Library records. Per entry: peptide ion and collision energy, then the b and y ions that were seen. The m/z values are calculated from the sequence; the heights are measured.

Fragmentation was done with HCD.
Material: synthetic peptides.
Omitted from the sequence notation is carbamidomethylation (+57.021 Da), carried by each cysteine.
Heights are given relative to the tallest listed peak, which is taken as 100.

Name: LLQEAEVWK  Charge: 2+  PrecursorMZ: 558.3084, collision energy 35
> 147.113, 97 = y1
> 227.175, 72 = b2
> 333.192, 100 = y2
> 355.234, 10 = b3
> 432.261, 41 = y3
> 484.277, 6 = b4
> 501.766, 11 = y8^2
> 561.303, 29 = y4
> 632.340, 44 = y5
> 761.383, 76 = y6
> 889.441, 79 = y7
> 1002.525, 22 = y8

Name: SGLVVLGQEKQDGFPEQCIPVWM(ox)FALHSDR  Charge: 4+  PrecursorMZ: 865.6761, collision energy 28
> 175.119, 30 = y1
> 258.145, 100 = b3
> 290.146, 11 = y2
> 357.213, 69 = b4
> 377.178, 19 = y3
> 456.282, 32 = b5
> 514.237, 30 = y4
> 569.366, 17 = b6
> 589.774, 24 = y9^2
> 627.321, 18 = y5
> 656.349, 27 = b13^2
> 667.982, 38 = y16^3
> 687.835, 79 = y11^2
> 698.358, 28 = y6
> 744.377, 18 = y12^2
> 824.392, 18 = y13^2
> 845.426, 45 = y7
> 888.421, 13 = y14^2
> 964.446, 10 = y24^3
> 992.462, 21 = y8
> 1001.469, 54 = y16^2
> 1103.514, 11 = y18^2
> 1139.642, 7 = b11
> 1178.541, 24 = y9
> 1311.690, 44 = b13
> 1374.662, 89 = y11
> 1458.759, 17 = b14

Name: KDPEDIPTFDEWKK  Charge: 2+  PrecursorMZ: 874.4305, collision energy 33
> 147.113, 7 = y1
> 244.129, 33 = b2
> 275.208, 18 = y2
> 341.182, 3 = b3
> 461.287, 17 = y3
> 470.225, 7 = b4
> 525.766, 4 = y8^2
> 582.308, 1 = y9^2
> 585.251, 19 = b5
> 590.330, 12 = y4
> 698.336, 28 = b6
> 704.343, 2 = y11^2
> 705.357, 8 = y5
> 752.870, 28 = y12^2
> 795.388, 1 = b7
> 801.378, 1 = b13^2
> 810.383, 5 = y13^2
> 852.425, 6 = y6
> 896.436, 2 = b8
> 953.473, 5 = y7
> 1043.504, 2 = b9
> 1050.526, 100 = y8
> 1158.531, 4 = b10
> 1163.609, 13 = y9
> 1278.636, 10 = y10
> 1287.574, 4 = b11
> 1407.679, 3 = y11
> 1473.653, 1 = b12
> 1504.732, 7 = y12

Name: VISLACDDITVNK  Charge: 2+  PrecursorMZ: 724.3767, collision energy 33
> 147.113, 35 = y1
> 213.160, 100 = b2
> 261.156, 54 = y2
> 300.192, 58 = b3
> 360.224, 22 = y3
> 413.276, 6 = b4
> 461.272, 62 = y4
> 482.724, 8 = y8^2
> 484.313, 6 = b5
> 518.242, 6 = y9^2
> 574.356, 18 = y5
> 574.784, 5 = y10^2
> 689.383, 15 = y6
> 804.410, 30 = y7
> 964.440, 64 = y8
> 1035.478, 86 = y9
> 1148.562, 19 = y10
> 1235.594, 84 = y11

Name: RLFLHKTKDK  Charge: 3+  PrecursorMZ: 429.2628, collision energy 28
> 147.113, 100 = y1
> 334.206, 47 = b5^2
> 398.253, 61 = b6^2
> 417.261, 41 = b3
> 530.345, 93 = b4
> 570.338, 58 = b9^2
> 619.377, 66 = y5
> 667.404, 60 = b5

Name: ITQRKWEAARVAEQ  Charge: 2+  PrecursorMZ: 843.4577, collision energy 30
> 147.076, 4 = y1
> 499.299, 5 = b4
> 620.849, 4 = b10^2
> 627.394, 3 = b5
> 673.363, 2 = y6
> 705.902, 3 = b12^2
> 736.392, 3 = y12^2
> 744.400, 9 = y7
> 770.423, 21 = b13^2
> 786.916, 100 = y13^2
> 873.442, 4 = y8
> 942.516, 9 = b7
> 1059.522, 8 = y9
> 1187.617, 7 = y10

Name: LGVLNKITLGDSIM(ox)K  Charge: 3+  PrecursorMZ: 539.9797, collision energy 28
> 147.113, 4 = y1
> 171.113, 25 = b2
> 270.181, 23 = b3
> 294.148, 11 = y2
> 305.149, 1 = y5^2
> 313.205, 1 = b6^2
> 333.660, 1 = y6^2
> 369.747, 1 = b7^2
> 383.265, 4 = b4
> 390.202, 7 = y7^2
> 407.232, 3 = y3
> 420.271, 8 = b8^2
> 440.726, 2 = y8^2
> 476.813, 2 = b9^2
> 494.264, 16 = y4
> 497.308, 5 = b5
> 505.324, 1 = b10^2
> 561.315, 7 = y10^2
> 562.837, 1 = b11^2
> 606.353, 1 = b12^2
> 609.291, 11 = y5
> 618.337, 27 = y11^2
> 625.403, 16 = b6
> 666.313, 69 = y6
> 674.879, 59 = y12^2
> 724.413, 30 = y13^2
> 738.487, 9 = b7
> 752.924, 100 = y14^2
> 779.397, 25 = y7
> 839.535, 18 = b8
> 880.444, 33 = y8
> 952.619, 1 = b9
> 993.529, 13 = y9
> 1121.623, 2 = y10
> 1211.699, 1 = b12
> 1235.666, 1 = y11

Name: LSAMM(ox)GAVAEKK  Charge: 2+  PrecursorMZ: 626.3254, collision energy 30
> 147.113, 36 = y1
> 201.123, 31 = b2
> 272.160, 33 = b3
> 275.208, 49 = y2
> 404.250, 11 = y3
> 425.229, 22 = y8^2
> 475.287, 38 = y4
> 490.749, 50 = y9^2
> 526.267, 58 = y10^2
> 550.236, 4 = b5
> 569.783, 100 = y11^2
> 574.356, 18 = y5
> 645.393, 15 = y6
> 702.414, 93 = y7
> 777.363, 4 = b8
> 849.450, 70 = y8
> 980.490, 37 = y9
> 1051.527, 28 = y10
> 1138.559, 10 = y11

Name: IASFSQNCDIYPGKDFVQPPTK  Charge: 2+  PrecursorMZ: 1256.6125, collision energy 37
> 147.113, 5 = y1
> 185.128, 8 = b2
> 248.160, 5 = y2
> 272.160, 6 = b3
> 345.213, 27 = y3
> 442.266, 100 = y4
> 570.325, 5 = y5
> 669.393, 3 = y6
> 816.461, 3 = y7
> 931.488, 3 = y8
> 1023.420, 4 = b9
> 1213.658, 17 = y11
> 1376.721, 3 = y12

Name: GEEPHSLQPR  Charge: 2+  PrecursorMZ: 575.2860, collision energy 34
> 175.119, 4 = y1
> 187.071, 29 = b2
> 272.172, 17 = y2
> 316.114, 6 = b3
> 369.206, 41 = y6^2
> 400.230, 9 = y3
> 413.167, 1 = b4
> 417.733, 100 = y7^2
> 482.254, 7 = y8^2
> 513.314, 14 = y4
> 546.775, 2 = y9^2
> 550.226, 6 = b5
> 600.346, 55 = y5
> 637.258, 3 = b6
> 737.405, 22 = y6
> 750.342, 4 = b7
> 834.458, 47 = y7
> 878.400, 6 = b8
> 963.501, 4 = y8

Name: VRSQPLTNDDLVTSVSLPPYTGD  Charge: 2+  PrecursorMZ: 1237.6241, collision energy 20
> 471.267, 2 = b4
> 552.230, 1 = y5
> 649.283, 100 = y6
> 681.404, 1 = b6
> 762.367, 5 = y7
> 763.894, 1 = b14^2
> 782.452, 1 = b7
> 849.399, 6 = y8
> 856.944, 1 = b16^2
> 896.495, 1 = b8
> 913.486, 1 = b17^2
> 948.467, 1 = y9
> 962.013, 1 = b18^2
> 1011.522, 1 = b9
> 1035.499, 1 = y10
> 1092.071, 2 = b20^2
> 1126.549, 1 = b10
> 1136.547, 2 = y11
> 1142.595, 3 = b21^2
> 1171.105, 1 = b22^2
> 1338.701, 4 = b12
> 1439.749, 2 = b13
> 1526.781, 1 = b14
> 1625.849, 5 = b15
> 1712.881, 2 = b16
> 1825.965, 37 = b17
> 1923.018, 1 = b18